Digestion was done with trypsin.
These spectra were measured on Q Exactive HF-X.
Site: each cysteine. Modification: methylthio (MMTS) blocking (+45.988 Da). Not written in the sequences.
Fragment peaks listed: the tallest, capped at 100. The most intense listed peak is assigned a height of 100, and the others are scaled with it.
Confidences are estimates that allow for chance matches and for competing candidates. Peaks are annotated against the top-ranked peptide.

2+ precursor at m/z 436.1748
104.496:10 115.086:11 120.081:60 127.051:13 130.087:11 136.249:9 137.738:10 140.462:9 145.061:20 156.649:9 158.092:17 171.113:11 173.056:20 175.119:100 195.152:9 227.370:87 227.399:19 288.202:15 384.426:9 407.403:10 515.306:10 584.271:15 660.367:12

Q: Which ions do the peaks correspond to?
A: 120.081 -> imm(F), 145.061 -> a2, 158.092 -> y1-17, 173.056 -> b2, 175.119 -> y1, 288.202 -> y2, 584.271 -> y4

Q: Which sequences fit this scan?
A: DGDFCIR
Est. probability: 0.98
Close rivals: n/a

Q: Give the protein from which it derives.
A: Calpain-2 catalytic subunit (CAPN2, P17655), residues 494 to 500.

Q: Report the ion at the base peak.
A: It is y1 at m/z 175.119: the last residue (R), charge 1+.

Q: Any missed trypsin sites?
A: None present.